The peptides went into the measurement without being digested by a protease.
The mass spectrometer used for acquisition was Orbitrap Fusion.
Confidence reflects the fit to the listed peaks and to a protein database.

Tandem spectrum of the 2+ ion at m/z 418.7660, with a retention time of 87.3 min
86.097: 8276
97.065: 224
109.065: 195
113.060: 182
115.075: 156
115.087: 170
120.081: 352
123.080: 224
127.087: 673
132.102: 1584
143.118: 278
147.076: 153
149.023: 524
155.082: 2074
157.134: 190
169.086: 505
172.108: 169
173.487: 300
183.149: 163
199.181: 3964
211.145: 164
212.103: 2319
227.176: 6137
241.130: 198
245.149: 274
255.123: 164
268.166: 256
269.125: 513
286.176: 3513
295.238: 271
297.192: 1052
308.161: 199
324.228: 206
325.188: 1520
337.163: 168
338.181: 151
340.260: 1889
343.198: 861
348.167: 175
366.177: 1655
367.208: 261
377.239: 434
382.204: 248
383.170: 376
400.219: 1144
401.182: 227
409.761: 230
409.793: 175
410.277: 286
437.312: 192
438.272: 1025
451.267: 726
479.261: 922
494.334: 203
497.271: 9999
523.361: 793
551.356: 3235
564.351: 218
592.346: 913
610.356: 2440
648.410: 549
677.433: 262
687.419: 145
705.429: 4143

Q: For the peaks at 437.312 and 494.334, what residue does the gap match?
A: A residue mass of 57.021, that of glycine (G), matches the observed gap of 57.022.

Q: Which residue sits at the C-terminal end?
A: That is leucine or isoleucine (L/I).

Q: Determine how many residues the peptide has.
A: Peptide length = 9 residues.

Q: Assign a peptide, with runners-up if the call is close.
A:
#1 ILLPGGPGL (99%)

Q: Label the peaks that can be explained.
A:
mz,ion
132.102,y1 +L
286.176,y3 +PG
343.198,y4 +G
400.219,y5 +G
497.271,y6 +P
610.356,y7 +L
227.176,b2 +IL
340.260,b3 +L
437.312,b4 +P
494.334,b5 +G
551.356,b6 +G
648.410,b7 +P
705.429,b8 +G
268.166,y3-H2O
325.188,y4-H2O
687.419,b8-H2O
199.181,a2
523.361,a6
677.433,a8
409.761,p-H2O²⁺
127.087,internal PG-CO
155.082,internal PG
183.149,internal LP-CO
211.145,internal LP
212.103,internal PGG
269.125,internal GGPG
324.228,internal LLP
366.177,internal PGGPG
86.097,imm(L/I)